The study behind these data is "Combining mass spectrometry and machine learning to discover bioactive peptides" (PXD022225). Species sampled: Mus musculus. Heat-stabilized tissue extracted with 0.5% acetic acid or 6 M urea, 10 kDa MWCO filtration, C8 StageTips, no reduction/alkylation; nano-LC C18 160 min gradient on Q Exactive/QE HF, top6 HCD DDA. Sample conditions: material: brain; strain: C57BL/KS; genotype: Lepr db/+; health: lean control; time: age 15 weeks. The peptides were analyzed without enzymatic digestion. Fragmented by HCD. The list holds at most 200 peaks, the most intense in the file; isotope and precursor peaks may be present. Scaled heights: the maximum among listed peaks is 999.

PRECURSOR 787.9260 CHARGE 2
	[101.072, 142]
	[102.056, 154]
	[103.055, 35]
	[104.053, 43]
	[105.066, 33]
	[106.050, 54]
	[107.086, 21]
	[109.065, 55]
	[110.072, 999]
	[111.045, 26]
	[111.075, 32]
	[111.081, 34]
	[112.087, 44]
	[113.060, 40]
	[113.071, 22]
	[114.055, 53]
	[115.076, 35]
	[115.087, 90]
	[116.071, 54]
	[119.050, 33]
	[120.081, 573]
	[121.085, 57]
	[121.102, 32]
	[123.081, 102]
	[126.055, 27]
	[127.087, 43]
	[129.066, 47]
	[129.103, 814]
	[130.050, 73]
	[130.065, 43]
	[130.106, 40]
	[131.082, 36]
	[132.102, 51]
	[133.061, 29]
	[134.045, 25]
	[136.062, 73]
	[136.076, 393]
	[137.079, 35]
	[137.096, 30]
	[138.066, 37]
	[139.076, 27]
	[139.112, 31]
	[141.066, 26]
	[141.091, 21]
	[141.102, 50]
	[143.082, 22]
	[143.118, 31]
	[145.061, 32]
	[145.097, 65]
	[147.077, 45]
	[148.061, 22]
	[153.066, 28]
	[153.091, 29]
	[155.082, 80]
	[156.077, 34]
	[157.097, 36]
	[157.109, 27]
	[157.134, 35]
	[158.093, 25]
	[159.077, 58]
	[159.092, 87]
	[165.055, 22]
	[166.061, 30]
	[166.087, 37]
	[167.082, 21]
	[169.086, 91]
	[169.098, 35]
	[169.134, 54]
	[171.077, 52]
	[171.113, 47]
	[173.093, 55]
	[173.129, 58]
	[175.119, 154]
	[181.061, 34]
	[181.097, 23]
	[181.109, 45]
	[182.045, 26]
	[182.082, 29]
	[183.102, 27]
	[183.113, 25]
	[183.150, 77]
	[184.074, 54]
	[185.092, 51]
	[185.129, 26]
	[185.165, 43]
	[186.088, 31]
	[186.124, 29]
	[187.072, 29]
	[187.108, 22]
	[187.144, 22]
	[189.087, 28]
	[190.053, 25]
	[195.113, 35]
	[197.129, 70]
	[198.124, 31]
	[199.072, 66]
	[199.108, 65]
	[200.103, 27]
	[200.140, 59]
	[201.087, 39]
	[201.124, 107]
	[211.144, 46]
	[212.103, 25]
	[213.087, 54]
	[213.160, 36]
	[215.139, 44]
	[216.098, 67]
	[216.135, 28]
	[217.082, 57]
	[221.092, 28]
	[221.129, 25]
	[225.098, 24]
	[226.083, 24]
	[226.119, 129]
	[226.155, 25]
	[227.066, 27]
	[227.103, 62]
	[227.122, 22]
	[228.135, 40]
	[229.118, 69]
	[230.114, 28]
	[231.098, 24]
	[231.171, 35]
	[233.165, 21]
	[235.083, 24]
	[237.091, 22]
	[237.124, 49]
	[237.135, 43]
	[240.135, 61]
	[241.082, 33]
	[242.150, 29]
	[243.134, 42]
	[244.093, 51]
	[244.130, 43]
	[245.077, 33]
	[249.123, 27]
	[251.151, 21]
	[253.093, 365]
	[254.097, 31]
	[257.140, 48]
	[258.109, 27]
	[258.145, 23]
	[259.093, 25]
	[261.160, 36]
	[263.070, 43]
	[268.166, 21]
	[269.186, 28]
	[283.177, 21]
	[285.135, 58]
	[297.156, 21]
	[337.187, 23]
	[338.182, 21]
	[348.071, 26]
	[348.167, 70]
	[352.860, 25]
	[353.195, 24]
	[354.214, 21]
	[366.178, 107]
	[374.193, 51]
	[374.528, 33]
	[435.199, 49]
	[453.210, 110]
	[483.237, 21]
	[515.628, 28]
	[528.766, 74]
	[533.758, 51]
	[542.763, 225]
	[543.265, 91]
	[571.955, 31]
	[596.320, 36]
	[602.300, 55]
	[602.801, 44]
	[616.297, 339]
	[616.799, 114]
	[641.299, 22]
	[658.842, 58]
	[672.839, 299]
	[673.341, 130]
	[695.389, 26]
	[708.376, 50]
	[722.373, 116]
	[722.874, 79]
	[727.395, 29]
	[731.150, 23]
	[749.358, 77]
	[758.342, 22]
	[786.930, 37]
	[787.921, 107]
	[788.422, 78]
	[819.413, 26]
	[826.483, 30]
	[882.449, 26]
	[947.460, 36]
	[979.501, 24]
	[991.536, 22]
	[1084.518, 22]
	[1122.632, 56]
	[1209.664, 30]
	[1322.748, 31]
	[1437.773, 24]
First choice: HDISPQAPTHFLVI
Estimated probability: 0.99
Other candidates: none close
Modifications: none; Formula: C73H111N19O20; Theoretical neutral mass: 1573.8253 Da; Precursor mass error: +7.7 ppm; Share of listed intensity explained: 38%; Source protein: Adenosine 5'-monophosphoramidase HINT1 (Hint1, P70349); Species: Mus musculus; Precursor neutral mass: 1573.837 Da; Order taken from the database: P5-A7, P8-T9
Matched peaks:
imm Q 101.072
imm H 110.072
imm H+i 111.075
imm F 120.081
imm F+i 121.085
y1 132.102
y2-18 213.160
a2 225.098
y2 231.171
b2-18 235.083
b2 253.093
b2+i 254.097
internal PQA 297.156
a3 338.182
b3-18 348.167
b3 366.178
b4-18 435.199
b4 453.210
internal PTHF 483.237
b10-18(2+) 533.758
b10(2+) 542.763
b10(2+)+i 543.265
internal PTHFL 596.320
b11(2+) 616.297
b11(2+)+i 616.799
b12(2+) 672.839
b12(2+)+i 673.341
internal PTHFLV 695.389
b13(2+) 722.373
b13(2+)+i 722.874
b7 749.358
precursor(2+) 787.921
precursor(2+)+i 788.422
y7 826.483
b9 947.460
b10 1084.518
y10 1122.632
y11 1209.664
y12 1322.748
y13 1437.773